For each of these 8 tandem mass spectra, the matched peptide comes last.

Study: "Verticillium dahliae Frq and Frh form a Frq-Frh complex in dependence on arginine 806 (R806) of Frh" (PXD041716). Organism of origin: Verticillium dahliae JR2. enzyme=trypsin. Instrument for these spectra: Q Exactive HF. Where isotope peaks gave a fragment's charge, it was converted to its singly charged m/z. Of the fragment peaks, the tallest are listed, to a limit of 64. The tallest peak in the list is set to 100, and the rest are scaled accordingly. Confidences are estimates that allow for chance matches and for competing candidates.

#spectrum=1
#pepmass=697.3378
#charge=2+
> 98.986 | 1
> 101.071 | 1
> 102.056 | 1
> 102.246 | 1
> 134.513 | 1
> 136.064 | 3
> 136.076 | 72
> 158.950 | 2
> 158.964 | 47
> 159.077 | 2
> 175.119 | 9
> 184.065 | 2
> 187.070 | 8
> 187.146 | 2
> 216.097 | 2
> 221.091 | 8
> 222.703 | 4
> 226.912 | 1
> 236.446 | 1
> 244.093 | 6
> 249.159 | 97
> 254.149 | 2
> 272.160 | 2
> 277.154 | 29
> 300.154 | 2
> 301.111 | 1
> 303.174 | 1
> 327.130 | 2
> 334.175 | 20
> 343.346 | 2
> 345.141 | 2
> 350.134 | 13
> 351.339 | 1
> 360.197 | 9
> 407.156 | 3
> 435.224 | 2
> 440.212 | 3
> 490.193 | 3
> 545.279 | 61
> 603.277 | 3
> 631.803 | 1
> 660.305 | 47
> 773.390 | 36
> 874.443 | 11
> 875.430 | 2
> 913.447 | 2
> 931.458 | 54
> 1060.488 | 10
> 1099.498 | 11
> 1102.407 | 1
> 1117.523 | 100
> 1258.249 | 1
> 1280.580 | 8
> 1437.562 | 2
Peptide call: IYGEGTIDGQGQR 99%
Elemental formula: C58H92N18O22 | Backbone bonds with an ion: 11 of 12 | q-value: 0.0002 | Measured neutral mass: 1392.661 Da
Peaks accounted for:
| m/z | ion |
|---|---|
| 175.119 | y1 |
| 303.174 | y2 |
| 360.197 | y3 |
| 545.279 | y5 |
| 660.305 | y6 |
| 773.390 | y7 |
| 874.443 | y8 |
| 931.458 | y9 |
| 1060.488 | y10 |
| 1117.523 | y11 |
| 1280.580 | y12 |
| 277.154 | b2 |
| 334.175 | b3 |
| 913.447 | y9-H2O |
| 1099.498 | y11-H2O |
| 603.277 | b6-H2O |
| 249.159 | a2 |
| 159.077 | GT internal |
| 187.070 | GE internal |
| 221.091 | YG internal |
| 244.093 | GEG internal |
| 254.149 | GTI-H2O internal |
| 272.160 | GTI internal |
| 345.141 | GEGT internal |
| 350.134 | YGE internal |
| 407.156 | YGEG internal |
| 101.071 | imm Q |
| 102.056 | imm E |
| 136.076 | imm Y |

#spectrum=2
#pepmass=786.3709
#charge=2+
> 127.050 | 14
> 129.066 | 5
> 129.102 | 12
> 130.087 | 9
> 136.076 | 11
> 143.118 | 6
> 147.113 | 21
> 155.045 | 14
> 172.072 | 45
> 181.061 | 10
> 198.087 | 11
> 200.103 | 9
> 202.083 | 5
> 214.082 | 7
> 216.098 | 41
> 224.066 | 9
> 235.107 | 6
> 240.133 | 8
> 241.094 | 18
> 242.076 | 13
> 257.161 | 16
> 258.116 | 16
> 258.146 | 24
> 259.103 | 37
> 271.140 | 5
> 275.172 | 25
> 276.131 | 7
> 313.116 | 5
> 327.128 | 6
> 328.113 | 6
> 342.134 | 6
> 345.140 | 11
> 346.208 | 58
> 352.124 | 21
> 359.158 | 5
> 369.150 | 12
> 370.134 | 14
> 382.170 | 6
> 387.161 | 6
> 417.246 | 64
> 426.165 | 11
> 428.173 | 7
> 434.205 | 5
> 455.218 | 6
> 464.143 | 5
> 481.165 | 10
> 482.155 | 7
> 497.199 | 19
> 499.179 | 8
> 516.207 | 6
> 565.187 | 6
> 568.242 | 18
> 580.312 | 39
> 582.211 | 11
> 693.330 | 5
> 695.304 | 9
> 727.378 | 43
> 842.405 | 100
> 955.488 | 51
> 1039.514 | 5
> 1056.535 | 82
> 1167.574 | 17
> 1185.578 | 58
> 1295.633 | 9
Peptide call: GNSQETIDFYAAQK 99%
Elemental formula: C68H102N18O25 | Backbone bonds with an ion: 12 of 13 | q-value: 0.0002 | Measured neutral mass: 1570.727 Da
Peaks accounted for:
| m/z | ion |
|---|---|
| 147.113 | y1 |
| 275.172 | y2 |
| 346.208 | y3 |
| 417.246 | y4 |
| 580.312 | y5 |
| 727.378 | y6 |
| 842.405 | y7 |
| 955.488 | y8 |
| 1056.535 | y9 |
| 1185.578 | y10 |
| 172.072 | b2 |
| 259.103 | b3 |
| 387.161 | b4 |
| 516.207 | b5 |
| 129.102 | y1-H2O |
| 130.087 | y1-NH3 |
| 257.161 | y2-H2O |
| 258.146 | y2-NH3 |
| 1039.514 | y9-NH3 |
| 1167.574 | y10-H2O |
| 1295.633 | y11-H2O |
| 155.045 | b2-NH3 |
| 241.094 | b3-H2O |
| 242.076 | b3-NH3 |
| 369.150 | b4-H2O |
| 370.134 | b4-NH3 |
| 499.179 | b5-NH3 |
| 198.087 | SQ-H2O internal |
| 200.103 | AQ internal |
| 202.083 | NS internal |
| 216.098 | SQ internal |
| 235.107 | YA internal |
| 271.140 | AAQ internal |
| 327.128 | SQE-H2O internal |
| 345.140 | SQE internal |
| 359.158 | QET internal |
| 426.165 | DFY internal |
| 434.205 | YAAQ internal |
| 497.199 | DFYA internal |
| 136.076 | imm Y |

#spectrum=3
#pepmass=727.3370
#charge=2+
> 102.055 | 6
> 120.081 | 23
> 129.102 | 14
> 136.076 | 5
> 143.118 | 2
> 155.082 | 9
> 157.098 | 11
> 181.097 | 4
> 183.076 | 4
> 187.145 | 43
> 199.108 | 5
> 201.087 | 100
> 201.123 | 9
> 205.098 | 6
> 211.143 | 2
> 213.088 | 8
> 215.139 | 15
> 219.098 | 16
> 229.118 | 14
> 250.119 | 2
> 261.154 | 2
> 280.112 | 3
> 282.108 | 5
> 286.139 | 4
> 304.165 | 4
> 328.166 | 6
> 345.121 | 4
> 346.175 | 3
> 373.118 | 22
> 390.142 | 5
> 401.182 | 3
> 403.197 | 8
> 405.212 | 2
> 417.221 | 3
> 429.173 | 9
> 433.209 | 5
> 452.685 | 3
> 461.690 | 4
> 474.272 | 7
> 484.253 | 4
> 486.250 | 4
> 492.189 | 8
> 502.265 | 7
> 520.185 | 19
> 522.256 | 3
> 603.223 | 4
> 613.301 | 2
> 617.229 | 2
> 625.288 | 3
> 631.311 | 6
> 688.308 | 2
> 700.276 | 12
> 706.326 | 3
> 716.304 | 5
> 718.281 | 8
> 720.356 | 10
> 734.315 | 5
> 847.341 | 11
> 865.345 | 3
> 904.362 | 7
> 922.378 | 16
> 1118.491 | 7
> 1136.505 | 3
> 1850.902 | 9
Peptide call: TLPDC(+57.02)FPTFGVEA 90%
Elemental formula: C66H96N14O21S | Backbone bonds with an ion: 5 of 12 | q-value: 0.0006 | Measured neutral mass: 1452.659 Da
Peaks accounted for:
| m/z | ion |
|---|---|
| 219.098 | y2 |
| 522.256 | y5 |
| 720.356 | y7 |
| 215.139 | b2 |
| 734.315 | b6 |
| 1136.505 | b10 |
| 201.087 | y2-H2O |
| 716.304 | b6-H2O |
| 1118.491 | b10-H2O |
| 187.145 | a2 |
| 706.326 | a6 |
| 129.102 | GV-CO internal |
| 157.098 | GV internal |
| 181.097 | PT-H2O internal |
| 199.108 | PT internal |
| 201.123 | VE-CO internal |
| 205.098 | FG internal |
| 211.143 | LP internal |
| 213.088 | PD internal |
| 229.118 | VE internal |
| 286.139 | GVE internal |
| 304.165 | FGV internal |
| 328.166 | FPT-H2O internal |
| 346.175 | FPT internal |
| 373.118 | PDC(+57.02) internal |
| 403.197 | PTFG internal |
| 405.212 | TFGV internal |
| 433.209 | FGVE internal |
| 502.265 | PTFGV internal |
| 520.185 | PDC(+57.02)F internal |
| 631.311 | PTFGVE internal |
| 718.281 | PDC(+57.02)FPT internal |
| 102.055 | imm E |
| 120.081 | imm F |

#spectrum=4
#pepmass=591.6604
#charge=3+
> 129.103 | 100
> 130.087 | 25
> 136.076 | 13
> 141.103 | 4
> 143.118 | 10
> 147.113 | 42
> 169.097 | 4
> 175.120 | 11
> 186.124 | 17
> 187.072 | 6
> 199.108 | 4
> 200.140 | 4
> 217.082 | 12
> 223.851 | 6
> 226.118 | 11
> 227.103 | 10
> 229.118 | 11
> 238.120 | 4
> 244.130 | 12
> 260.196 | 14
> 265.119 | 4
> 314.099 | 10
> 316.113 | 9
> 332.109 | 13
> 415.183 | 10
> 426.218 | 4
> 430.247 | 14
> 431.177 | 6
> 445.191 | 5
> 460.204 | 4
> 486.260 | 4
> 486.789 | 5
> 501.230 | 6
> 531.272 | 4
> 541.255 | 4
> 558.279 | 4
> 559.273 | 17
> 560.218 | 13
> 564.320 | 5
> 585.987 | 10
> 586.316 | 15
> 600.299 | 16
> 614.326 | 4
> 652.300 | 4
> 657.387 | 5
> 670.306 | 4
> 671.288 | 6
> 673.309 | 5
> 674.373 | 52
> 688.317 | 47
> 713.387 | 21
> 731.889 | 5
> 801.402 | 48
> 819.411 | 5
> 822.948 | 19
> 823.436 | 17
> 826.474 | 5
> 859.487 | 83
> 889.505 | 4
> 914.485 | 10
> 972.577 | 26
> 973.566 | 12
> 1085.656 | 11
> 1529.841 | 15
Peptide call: KDSEVEIIGKGEEVIK 99%
Elemental formula: C77H133N19O28 | Backbone bonds with an ion: 11 of 15 | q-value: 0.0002 | Measured neutral mass: 1771.959 Da
Peaks accounted for:
| m/z | ion |
|---|---|
| 147.113 | y1 |
| 260.196 | y2 |
| 674.373 | y6 |
| 859.487 | y8 |
| 430.247 | y8²⁺ |
| 972.577 | y9 |
| 486.789 | y9²⁺ |
| 1085.656 | y10 |
| 657.387 | y12²⁺ |
| 1529.841 | y14 |
| 822.948 | y15²⁺ |
| 244.130 | b2 |
| 460.204 | b4 |
| 559.273 | b5 |
| 688.317 | b6 |
| 801.402 | b7 |
| 914.485 | b8 |
| 486.260 | b9²⁺ |
| 129.103 | y1-H2O |
| 130.087 | y1-NH3 |
| 713.387 | y13-NH3²⁺ |
| 226.118 | b2-H2O |
| 227.103 | b2-NH3 |
| 541.255 | b5-H2O |
| 670.306 | b6-H2O |
| 671.288 | b6-NH3 |
| 585.987 | prec-NH3³⁺ |
| 186.124 | GK internal |
| 187.072 | GE internal |
| 217.082 | SE internal |
| 229.118 | EV internal |
| 314.099 | DSE-H2O internal |
| 316.113 | GEE internal |
| 332.109 | DSE internal |
| 415.183 | GEEV internal |
| 431.177 | DSEV internal |
| 445.191 | SEVE internal |
| 586.316 | prec-NH3³⁺ iso1 |

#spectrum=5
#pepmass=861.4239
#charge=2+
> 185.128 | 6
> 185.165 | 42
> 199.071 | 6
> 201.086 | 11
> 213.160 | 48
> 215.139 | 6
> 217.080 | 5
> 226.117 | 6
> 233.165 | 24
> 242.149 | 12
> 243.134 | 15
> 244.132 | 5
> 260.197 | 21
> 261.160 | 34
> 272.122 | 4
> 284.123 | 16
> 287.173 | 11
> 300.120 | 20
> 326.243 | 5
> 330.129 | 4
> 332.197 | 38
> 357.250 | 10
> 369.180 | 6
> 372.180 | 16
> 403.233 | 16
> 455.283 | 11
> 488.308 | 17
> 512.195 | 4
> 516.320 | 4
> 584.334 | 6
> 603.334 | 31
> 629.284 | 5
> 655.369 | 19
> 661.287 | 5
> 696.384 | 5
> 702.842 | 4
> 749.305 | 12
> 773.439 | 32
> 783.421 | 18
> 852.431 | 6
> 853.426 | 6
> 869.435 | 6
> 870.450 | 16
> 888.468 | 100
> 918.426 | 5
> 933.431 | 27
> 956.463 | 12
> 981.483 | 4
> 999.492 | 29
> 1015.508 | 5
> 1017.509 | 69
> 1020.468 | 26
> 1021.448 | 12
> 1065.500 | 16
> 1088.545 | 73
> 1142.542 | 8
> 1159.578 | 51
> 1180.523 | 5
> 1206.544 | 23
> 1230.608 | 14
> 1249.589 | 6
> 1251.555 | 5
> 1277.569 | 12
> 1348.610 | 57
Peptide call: LFIPADFGSIDADNAR 90%
Elemental formula: C77H116N20O25 | Backbone bonds with an ion: 7 of 15 | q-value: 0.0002 | Measured neutral mass: 1720.833 Da
Peaks accounted for:
| m/z | ion |
|---|---|
| 661.287 | y6 |
| 918.426 | y9 |
| 1065.500 | y10 |
| 1180.523 | y11 |
| 1251.555 | y12 |
| 1348.610 | y13 |
| 261.160 | b2 |
| 233.165 | a2 |
| 852.431 | prec-H2O²⁺ |

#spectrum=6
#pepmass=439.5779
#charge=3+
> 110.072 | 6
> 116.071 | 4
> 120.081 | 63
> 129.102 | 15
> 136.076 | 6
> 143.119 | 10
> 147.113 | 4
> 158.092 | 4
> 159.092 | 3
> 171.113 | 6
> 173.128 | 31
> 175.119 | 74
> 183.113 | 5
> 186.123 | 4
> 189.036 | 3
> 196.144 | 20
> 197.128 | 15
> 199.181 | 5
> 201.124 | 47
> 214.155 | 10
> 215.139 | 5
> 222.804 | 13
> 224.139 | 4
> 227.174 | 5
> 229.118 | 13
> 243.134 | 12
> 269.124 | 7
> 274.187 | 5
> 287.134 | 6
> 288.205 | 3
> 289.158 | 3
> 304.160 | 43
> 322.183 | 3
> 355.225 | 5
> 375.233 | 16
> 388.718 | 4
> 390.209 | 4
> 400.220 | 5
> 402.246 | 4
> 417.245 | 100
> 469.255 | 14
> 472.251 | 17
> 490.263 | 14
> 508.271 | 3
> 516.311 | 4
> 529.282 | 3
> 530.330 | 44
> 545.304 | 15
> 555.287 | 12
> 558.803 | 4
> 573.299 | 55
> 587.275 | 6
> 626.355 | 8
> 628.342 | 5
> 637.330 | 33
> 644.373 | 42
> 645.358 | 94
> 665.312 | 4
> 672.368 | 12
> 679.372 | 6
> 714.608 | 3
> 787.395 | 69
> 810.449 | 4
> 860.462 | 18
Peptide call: SLRDTVDIIER 99%
Elemental formula: C55H97N17O20 | Backbone bonds with an ion: 8 of 10 | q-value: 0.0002 | Measured neutral mass: 1315.712 Da
Peaks accounted for:
| m/z | ion |
|---|---|
| 175.119 | y1 |
| 304.160 | y2 |
| 417.245 | y3 |
| 530.330 | y4 |
| 645.358 | y5 |
| 558.803 | y9²⁺ |
| 201.124 | b2 |
| 472.251 | b4 |
| 573.299 | b5 |
| 672.368 | b6 |
| 787.395 | b7 |
| 158.092 | y1-NH3 |
| 287.134 | y2-NH3 |
| 400.220 | y3-NH3 |
| 183.113 | b2-H2O |
| 555.287 | b5-H2O |
| 173.128 | a2 |
| 545.304 | a5 |
| 644.373 | a6 |
| 199.181 | II-CO internal |
| 215.139 | IE-CO internal |
| 227.174 | II internal |
| 229.118 | DI internal |
| 243.134 | IE internal |

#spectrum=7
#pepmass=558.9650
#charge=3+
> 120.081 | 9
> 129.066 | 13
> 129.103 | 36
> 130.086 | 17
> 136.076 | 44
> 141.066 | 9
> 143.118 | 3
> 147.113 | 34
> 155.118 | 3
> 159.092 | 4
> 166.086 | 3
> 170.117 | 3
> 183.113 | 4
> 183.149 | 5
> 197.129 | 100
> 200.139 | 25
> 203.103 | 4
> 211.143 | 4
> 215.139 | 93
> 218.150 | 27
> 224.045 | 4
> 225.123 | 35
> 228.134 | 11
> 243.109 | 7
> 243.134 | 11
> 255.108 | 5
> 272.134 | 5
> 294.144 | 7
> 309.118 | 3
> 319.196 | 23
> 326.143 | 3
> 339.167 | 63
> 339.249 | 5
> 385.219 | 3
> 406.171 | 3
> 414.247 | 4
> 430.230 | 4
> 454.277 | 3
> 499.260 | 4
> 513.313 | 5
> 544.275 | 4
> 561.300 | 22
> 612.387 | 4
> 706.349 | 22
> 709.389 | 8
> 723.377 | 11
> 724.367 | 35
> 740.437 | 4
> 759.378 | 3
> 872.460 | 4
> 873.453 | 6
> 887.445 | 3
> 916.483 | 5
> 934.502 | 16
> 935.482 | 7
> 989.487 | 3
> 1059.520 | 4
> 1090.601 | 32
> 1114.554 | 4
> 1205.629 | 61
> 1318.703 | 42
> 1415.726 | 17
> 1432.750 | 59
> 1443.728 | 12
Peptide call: ELNLDRPIYNQTAK 99%
Elemental formula: C73H119N21O24 | Backbone bonds with an ion: 10 of 13 | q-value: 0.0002 | Measured neutral mass: 1673.873 Da
Peaks accounted for:
| m/z | ion |
|---|---|
| 147.113 | y1 |
| 218.150 | y2 |
| 319.196 | y3 |
| 561.300 | y5 |
| 724.367 | y6 |
| 934.502 | y8 |
| 1090.601 | y9 |
| 1205.629 | y10 |
| 1318.703 | y11 |
| 1432.750 | y12 |
| 243.134 | b2 |
| 129.103 | y1-H2O |
| 130.086 | y1-NH3 |
| 200.139 | y2-H2O |
| 430.230 | y4-NH3 |
| 544.275 | y5-NH3 |
| 706.349 | y6-H2O |
| 916.483 | y8-H2O |
| 1415.726 | y12-NH3 |
| 225.123 | b2-H2O |
| 339.167 | b3-H2O |
| 723.377 | b6-H2O |
| 215.139 | a2 |
| 183.149 | PI-CO internal |
| 211.143 | PI internal |
| 228.134 | LN internal |
| 243.109 | NQ internal |
| 272.134 | DR internal |
| 385.219 | LDR internal |
| 406.171 | YNQ internal |
| 499.260 | NLDR internal |
| 136.076 | imm Y |

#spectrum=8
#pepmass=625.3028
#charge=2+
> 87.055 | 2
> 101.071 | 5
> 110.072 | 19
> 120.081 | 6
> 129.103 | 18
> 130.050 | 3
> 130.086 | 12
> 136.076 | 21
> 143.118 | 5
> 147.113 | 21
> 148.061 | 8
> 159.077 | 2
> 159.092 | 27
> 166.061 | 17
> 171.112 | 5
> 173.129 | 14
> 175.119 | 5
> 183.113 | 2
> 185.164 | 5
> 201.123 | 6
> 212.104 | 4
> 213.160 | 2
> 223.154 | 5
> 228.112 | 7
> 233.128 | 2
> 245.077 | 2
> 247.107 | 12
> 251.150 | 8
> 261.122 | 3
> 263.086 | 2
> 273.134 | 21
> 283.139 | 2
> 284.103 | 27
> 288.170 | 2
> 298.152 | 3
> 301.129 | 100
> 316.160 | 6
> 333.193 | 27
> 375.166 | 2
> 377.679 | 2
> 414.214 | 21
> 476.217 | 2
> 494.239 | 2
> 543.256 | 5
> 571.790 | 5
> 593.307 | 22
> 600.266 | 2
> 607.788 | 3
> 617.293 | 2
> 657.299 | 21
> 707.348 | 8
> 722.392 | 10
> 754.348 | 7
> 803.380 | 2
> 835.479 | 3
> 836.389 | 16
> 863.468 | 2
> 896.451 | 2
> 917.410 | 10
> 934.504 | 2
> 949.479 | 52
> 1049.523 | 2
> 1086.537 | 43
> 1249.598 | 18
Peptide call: YHLENPYWK 99%
Elemental formula: C61H80N14O15 | Backbone bonds with an ion: 8 of 8 | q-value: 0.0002 | Measured neutral mass: 1248.591 Da
Peaks accounted for:
| m/z | ion |
|---|---|
| 147.113 | y1 |
| 333.193 | y2 |
| 593.307 | y4 |
| 707.348 | y5 |
| 836.389 | y6 |
| 949.479 | y7 |
| 1086.537 | y8 |
| 301.129 | b2 |
| 414.214 | b3 |
| 543.256 | b4 |
| 657.299 | b5 |
| 754.348 | b6 |
| 377.679 | b6²⁺ |
| 917.410 | b7 |
| 129.103 | y1-H2O |
| 130.086 | y1-NH3 |
| 273.134 | a2 |
| 1249.598 | prec |
| 212.104 | NP internal |
| 223.154 | HL-CO internal |
| 233.128 | PY-CO internal |
| 251.150 | HL internal |
| 261.122 | PY internal |
| 375.166 | NPY internal |
| 494.239 | HLEN internal |
| 87.055 | imm N |
| 110.072 | imm H |
| 136.076 | imm Y |
| 159.092 | imm W |